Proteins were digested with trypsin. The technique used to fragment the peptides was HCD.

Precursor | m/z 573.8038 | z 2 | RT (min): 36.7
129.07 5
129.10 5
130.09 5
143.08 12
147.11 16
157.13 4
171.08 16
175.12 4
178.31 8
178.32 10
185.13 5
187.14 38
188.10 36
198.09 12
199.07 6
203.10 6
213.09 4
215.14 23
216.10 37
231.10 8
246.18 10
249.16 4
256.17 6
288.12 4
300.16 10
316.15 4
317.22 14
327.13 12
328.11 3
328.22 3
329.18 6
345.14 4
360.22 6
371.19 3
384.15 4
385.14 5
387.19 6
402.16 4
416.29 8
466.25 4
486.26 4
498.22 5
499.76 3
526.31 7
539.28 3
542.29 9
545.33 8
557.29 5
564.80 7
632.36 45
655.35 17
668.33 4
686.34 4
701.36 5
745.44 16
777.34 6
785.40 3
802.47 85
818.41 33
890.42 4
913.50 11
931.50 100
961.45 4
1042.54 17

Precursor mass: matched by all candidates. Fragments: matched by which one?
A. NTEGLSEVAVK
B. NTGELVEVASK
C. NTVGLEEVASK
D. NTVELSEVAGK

A

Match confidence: almost certain, 99%
Peak identities: y(1)-18 = 129.10, y(1)-17 = 130.09, y(1) = 147.11, a(2) = 188.10, b(2)-18 = 198.09, b(2)-17 = 199.07, int(TE-28) = 203.10, int(TE-18) = 213.09, b(2) = 216.10, int(TE) = 231.10, y(2) = 246.18, int(TEG) = 288.12, int(EGL) = 300.16, int(SEV) = 316.15, y(3) = 317.22, b(3)-18 = 327.13, b(3)-17 = 328.11, b(3) = 345.14, b(4)-18 = 384.15, b(4)-17 = 385.14, int(EGLS) = 387.19, b(4) = 402.16, y(4) = 416.29, y(9)^2 = 466.25, b(5)-17 = 498.22, y(5) = 545.33, p-18^2 = 564.80, y(6) = 632.36, y(7) = 745.44, y(8) = 802.47, y(9)-18 = 913.50, y(9) = 931.50